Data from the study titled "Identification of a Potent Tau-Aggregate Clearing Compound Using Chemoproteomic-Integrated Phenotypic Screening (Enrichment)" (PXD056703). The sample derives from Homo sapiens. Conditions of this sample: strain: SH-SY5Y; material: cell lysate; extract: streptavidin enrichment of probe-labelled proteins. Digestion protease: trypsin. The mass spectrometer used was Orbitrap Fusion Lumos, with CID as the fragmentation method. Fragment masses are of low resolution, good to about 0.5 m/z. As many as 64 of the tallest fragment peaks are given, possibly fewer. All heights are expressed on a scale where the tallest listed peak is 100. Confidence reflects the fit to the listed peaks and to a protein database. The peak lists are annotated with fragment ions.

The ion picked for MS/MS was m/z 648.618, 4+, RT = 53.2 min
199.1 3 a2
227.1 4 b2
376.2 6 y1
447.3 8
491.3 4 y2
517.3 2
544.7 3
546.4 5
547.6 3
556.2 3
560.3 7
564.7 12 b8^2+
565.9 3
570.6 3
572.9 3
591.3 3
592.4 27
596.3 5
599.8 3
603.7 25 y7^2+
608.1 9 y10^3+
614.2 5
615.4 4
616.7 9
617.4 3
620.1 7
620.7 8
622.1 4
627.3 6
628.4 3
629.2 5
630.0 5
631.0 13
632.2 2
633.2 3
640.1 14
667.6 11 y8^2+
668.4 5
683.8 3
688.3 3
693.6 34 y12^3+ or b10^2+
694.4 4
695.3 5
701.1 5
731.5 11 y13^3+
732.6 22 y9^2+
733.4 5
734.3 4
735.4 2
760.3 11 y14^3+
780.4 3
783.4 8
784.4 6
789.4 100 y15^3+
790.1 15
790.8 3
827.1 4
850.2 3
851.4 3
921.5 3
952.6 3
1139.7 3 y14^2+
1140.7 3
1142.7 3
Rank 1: IISSIEQK(tmt)EENK(tmt)GGEDK(tmt) (0.99)
Calculated mass: 2590.4422 Da; Matched intensity: 49%; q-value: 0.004; Order not shown by the fragments: I5-Q7, N11-E15